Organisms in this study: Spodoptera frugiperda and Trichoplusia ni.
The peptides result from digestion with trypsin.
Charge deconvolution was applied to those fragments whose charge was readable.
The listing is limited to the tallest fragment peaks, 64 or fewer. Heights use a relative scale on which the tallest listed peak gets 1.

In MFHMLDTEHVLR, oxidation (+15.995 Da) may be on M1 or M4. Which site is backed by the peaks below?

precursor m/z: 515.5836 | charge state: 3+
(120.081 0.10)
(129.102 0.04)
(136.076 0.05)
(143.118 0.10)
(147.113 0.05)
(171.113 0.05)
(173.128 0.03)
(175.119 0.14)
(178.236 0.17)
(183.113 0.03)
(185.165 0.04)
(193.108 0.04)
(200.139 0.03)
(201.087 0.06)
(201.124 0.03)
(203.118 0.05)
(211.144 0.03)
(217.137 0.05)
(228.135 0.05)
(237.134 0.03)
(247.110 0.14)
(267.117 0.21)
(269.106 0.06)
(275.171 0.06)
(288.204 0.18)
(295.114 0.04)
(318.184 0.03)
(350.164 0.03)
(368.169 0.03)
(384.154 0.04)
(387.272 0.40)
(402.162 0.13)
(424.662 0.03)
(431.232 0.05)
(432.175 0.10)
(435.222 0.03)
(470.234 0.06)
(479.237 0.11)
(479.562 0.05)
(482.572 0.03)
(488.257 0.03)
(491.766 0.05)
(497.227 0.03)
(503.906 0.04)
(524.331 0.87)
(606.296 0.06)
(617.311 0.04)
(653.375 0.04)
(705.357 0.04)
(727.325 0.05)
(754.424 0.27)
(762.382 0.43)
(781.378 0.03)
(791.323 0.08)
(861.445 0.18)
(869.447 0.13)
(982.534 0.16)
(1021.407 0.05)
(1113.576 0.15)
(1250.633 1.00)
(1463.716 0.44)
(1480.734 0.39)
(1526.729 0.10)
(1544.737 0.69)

The site turns out to be M1: M(+15.99)FHMLDTEHVLR. b3 at 432.175, y9 at 1113.576 and y10 at 1250.633 can be matched with the modification on M1, but not with it on M4.

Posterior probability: 0.99
Fragment assignments:
y1	175.12
y2	288.20
y3	387.27
y4	524.33
y5	653.38
y6	754.42
y7	869.45
y8	982.53
y8++	491.77
y9	1113.58
y10	1250.63
b2	295.11
b3	432.18
b6	791.32
b8	1021.41
y5-H2O++	318.18
y10-NH3++	617.31
b6-CH4SO	727.33
a2	267.12
precursor	1544.74
int HV	237.13
int HM	269.11
F immonium	120.08